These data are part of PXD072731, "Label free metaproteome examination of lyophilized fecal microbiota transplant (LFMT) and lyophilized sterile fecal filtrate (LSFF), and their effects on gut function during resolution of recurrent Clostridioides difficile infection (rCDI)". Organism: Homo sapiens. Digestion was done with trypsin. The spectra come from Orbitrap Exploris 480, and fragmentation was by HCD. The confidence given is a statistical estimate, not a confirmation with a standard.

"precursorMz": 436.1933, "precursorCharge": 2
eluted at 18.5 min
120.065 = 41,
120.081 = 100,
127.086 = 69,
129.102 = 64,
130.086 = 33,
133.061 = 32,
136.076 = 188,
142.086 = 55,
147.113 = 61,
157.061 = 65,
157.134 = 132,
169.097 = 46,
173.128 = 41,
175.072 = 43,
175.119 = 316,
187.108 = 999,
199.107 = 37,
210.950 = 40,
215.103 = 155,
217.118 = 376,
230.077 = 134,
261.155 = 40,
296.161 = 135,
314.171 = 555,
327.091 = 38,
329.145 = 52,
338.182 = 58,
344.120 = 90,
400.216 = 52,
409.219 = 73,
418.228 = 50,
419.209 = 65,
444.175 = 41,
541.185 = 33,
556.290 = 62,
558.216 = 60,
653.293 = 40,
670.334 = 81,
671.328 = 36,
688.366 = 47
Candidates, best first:
* DVNDNPPT	99%
Mods: none | Formula: C35H54N10O16 | Intensity explained: 58% | Observed mass: 870.372 Da
Ion assignments:
120.065 = 41 [y_1],
120.081 = 100 [unassigned],
127.086 = 69 [unassigned],
129.102 = 64 [unassigned],
130.086 = 33 [unassigned],
133.061 = 32 [unassigned],
136.076 = 188 [unassigned],
142.086 = 55 [unassigned],
147.113 = 61 [unassigned],
157.061 = 65 [unassigned],
157.134 = 132 [unassigned],
169.097 = 46 [unassigned],
173.128 = 41 [unassigned],
175.072 = 43 [unassigned],
175.119 = 316 [unassigned],
187.108 = 999 [a_2],
199.107 = 37 [y_2-H2O],
210.950 = 40 [unassigned],
215.103 = 155 [b_2],
217.118 = 376 [y_2],
230.077 = 134 [int ND],
261.155 = 40 [unassigned],
296.161 = 135 [y_3-H2O],
314.171 = 555 [y_3],
327.091 = 38 [unassigned],
329.145 = 52 [b_3],
338.182 = 58 [unassigned],
344.120 = 90 [int NDN],
400.216 = 52 [unassigned],
409.219 = 73 [unassigned],
418.228 = 50 [unassigned],
419.209 = 65 [unassigned],
444.175 = 41 [b_4],
541.185 = 33 [b_5-NH3],
556.290 = 62 [unassigned],
558.216 = 60 [b_5],
653.293 = 40 [unassigned],
670.334 = 81 [unassigned],
671.328 = 36 [unassigned],
688.366 = 47 [unassigned]